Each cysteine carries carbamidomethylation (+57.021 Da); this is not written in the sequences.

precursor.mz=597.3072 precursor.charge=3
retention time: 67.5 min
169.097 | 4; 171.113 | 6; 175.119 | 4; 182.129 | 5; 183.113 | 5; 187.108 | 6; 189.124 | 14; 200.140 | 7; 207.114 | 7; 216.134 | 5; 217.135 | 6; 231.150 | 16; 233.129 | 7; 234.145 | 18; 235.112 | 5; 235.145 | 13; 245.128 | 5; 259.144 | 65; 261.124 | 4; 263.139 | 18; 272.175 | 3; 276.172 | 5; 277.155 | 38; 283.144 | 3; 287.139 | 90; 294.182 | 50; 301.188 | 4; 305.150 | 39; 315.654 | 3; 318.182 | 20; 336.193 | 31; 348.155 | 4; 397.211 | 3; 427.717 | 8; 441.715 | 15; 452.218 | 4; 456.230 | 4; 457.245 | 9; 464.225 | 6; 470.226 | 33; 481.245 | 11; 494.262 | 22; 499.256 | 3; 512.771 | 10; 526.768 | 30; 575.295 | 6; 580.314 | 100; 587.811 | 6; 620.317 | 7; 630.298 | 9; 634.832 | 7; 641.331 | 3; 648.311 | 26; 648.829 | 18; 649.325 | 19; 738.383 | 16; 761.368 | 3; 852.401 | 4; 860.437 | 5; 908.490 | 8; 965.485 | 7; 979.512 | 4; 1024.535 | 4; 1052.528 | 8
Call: RYSGPSPHGLPFPYSK [99%]
Formula: C84H120N22O22
Calculated mass: 1788.8948 Da
Mass error: +2.8 ppm
Explained intensity: 28%
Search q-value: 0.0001
Peaks accounted for:
y2-H2O: 216.134
y2: 234.145
b6-H2O(2+): 315.654
int. PYS: 348.155
y3: 397.211
b8(2+): 441.715
b4: 464.225
b9(2+): 470.226
y4: 494.262
b10(2+): 526.768
b11(2+): 575.295
a6: 620.317
b6-H2O: 630.298
y5: 641.331
b6: 648.311
b12(2+): 648.829
b12(2+) isotope: 649.325
y6: 738.383
y8: 908.490
a10: 1024.535
b10: 1052.528

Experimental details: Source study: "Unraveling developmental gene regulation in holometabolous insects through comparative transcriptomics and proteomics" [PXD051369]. Source organism: Bombyx mori. The proteins had been digested by trypsin. MS2 spectra: HCD, acquired on Orbitrap Exploris 480.